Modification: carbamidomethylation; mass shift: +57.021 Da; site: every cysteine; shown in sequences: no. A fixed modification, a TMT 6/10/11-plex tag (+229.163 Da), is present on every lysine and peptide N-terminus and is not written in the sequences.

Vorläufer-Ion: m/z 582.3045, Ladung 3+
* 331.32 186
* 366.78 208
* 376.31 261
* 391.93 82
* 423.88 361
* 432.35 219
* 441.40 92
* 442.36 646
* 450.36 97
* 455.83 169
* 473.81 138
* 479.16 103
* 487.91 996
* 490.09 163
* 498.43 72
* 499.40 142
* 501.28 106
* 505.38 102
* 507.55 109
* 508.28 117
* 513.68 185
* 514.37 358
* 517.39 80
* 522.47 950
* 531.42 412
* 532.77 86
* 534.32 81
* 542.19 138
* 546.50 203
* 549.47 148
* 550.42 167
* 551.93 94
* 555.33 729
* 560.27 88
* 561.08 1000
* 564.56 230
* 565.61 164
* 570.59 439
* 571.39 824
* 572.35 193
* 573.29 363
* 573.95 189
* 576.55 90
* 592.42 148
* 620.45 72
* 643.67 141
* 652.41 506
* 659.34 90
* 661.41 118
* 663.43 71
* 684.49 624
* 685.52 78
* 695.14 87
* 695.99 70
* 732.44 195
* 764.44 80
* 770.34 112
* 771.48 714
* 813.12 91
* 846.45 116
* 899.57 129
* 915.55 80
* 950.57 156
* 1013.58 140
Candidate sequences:
  M[+15.9949]HFANQSIEPLGR (almost certain)
Elemental formula: C73[13C]4H122N21[15N]O22S | Theoretical neutral mass: 1743.8929 Da | Precursor mass error: -0.7 ppm | Intensity explained: 53% | Bond coverage: 8 of 12 | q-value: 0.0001 | Precursor neutral mass: 1743.892 Da | Stretches of unproven order: M1-H2, P10-R13
Peaks accounted for:
- 331.32: b3²⁺
- 366.78: b4²⁺
- 423.88: b5²⁺
- 442.36: y4
- 450.36: y8²⁺
- 487.91: b6²⁺
- 498.43: y9-H2O²⁺
- 507.55: y9²⁺
- 514.37: b2
- 522.47: b7-H2O²⁺
- 531.42: b7²⁺
- 571.39: y5
- 572.35: y5 iso1
- 576.55: parent-H2O³⁺
- 652.41: b9²⁺
- 661.41: b3
- 684.49: y6
- 685.52: y6 iso1
- 732.44: b4
- 771.48: y7
- 846.45: b5
- 899.57: y8
- 1013.58: y9

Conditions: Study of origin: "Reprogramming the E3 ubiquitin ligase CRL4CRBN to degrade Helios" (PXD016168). This one is from Homo sapiens. Sample details: run type: fraction series; strain: Jurkat; material: cells; health: T-cell acute lymphoblastic leukemia cell line; time: 4 hours; tmt channels: vehicle (DMSO) x3, ALV1 1 µM, ALV2 1 µM; fraction: 11. Digested with trypsin. Acquisition: CID on Orbitrap Fusion Lumos. The fragment scans are low resolution (about ±0.5 m/z).